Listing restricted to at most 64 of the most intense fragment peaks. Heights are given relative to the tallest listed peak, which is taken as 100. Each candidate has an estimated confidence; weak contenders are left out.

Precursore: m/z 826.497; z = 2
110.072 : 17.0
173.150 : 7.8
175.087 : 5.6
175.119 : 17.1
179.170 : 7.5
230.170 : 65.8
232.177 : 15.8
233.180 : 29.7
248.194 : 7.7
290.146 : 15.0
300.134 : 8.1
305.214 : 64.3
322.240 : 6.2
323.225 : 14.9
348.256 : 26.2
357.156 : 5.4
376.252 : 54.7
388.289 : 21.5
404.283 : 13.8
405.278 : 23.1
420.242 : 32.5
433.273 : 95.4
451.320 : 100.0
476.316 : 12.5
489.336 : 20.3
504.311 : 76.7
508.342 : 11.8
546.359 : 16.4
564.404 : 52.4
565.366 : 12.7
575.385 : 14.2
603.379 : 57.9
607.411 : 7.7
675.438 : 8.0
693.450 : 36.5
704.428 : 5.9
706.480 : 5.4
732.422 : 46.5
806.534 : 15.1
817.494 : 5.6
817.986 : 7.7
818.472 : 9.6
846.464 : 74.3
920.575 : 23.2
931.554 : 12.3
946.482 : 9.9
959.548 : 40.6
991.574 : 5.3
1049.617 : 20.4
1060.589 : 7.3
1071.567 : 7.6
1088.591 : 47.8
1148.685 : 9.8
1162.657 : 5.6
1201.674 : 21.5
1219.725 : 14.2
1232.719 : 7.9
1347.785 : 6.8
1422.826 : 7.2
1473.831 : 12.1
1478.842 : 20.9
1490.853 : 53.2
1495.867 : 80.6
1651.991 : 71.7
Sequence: [+304.2071]-QAVENIELK[+304.2071]
Certainty: 99%
Theoretical neutral mass: 1650.9802 Da
Taxon: Homo sapiens
Order not fixed by the main ion series: none
Explained peaks: cleaved tag (305.214), a1 (405.278), b1 (433.273), y1 (451.320), a2 (476.316), b2 (504.311), y2 (564.404), a3 (575.385), b3 (603.379), y3-H2O (675.438), y3 (693.450), a4 (704.428), b4 (732.422), y4 (806.534), parent-H2O++ (817.494), parent-NH3++ (817.986), a5 (818.472), b5 (846.464), y5 (920.575), a6 (931.554), b6 (959.548), y6 (1049.617), a7 (1060.589), b7-NH3 (1071.567), b7 (1088.591), y7 (1148.685), b8 (1201.674), y8 (1219.725), parent (1651.991)

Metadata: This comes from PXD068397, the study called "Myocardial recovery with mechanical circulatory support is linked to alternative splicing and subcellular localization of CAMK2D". The biological material was derived from Homo sapiens. Enzyme: trypsin. Instrument = Q Exactive HF-X. These are deconvoluted peaks, so an ion of higher charge, the precursor included, can appear at its 1+ m/z.